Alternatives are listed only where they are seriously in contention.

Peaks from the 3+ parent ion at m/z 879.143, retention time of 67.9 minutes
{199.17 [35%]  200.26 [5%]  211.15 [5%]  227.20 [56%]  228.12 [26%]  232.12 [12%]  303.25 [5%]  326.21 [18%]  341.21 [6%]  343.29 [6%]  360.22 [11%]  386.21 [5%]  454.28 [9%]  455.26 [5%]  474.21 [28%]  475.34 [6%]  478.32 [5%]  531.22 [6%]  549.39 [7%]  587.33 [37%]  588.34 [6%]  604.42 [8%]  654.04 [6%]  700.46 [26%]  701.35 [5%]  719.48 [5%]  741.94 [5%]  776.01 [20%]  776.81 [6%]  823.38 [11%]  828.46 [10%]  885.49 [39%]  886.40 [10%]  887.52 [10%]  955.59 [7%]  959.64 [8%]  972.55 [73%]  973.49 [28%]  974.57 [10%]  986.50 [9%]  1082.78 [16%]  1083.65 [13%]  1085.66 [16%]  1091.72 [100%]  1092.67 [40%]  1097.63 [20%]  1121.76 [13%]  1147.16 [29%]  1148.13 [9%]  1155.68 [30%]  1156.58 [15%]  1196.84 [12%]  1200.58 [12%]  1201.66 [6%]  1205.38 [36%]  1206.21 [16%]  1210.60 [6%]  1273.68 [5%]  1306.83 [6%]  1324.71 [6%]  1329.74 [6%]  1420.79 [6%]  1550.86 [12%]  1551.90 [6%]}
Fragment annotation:
232.12  y2
303.25  y3
360.22  y4
474.21  y5
587.33  y6
700.46  y7
828.46  y8
885.49  y9
972.55  y10
1085.66  y11
1200.58  y12
1329.74  y13
986.50  y19^2
1091.72  y21^2
1155.68  y22^2
1205.38  y23^2
227.20  b2
326.21  b3
454.28  b4
1121.76  b10
1306.83  b12
654.04  b12^2
1550.86  b14
776.01  b14^2
955.59  y10-17
1082.78  y21-18^2
823.38  b15-18^2
959.64  b18-18^2
199.17  a2
588.34  y6 isotope
701.35  y7 isotope
886.40  y9 isotope
973.49  y10 isotope
1201.66  y12 isotope
1551.90  b14 isotope
ID: LLVQPIREATGQEDISGQLINGAGR - 99%
Mods: none
Calculated monoisotopic mass: 2634.4089 Da
Explained intensity: 71%
Bonds covered: 17 of 24
Source protein: WD repeat-containing protein 81 (Wdr81, Q5ND34)
Organism: Mus musculus
Precursor neutral mass: 2634.407 Da
Stretches of unproven order: P5-I6, R7-T10, G11-Q12, G24-R25

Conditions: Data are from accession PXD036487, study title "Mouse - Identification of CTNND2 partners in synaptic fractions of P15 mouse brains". In terms of species, the sample is from Mus musculus. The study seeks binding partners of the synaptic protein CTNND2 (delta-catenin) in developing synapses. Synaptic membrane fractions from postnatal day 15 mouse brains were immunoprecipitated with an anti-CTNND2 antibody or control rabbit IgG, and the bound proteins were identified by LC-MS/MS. Conditions of this sample: strain: Swiss; material: brain synaptic membrane fraction; time: postnatal day 15. Protease: trypsin. Fragment spectra were generated by HCD and measured on Orbitrap Fusion. Fragments were measured at unit resolution, so match them within 0.5 m/z.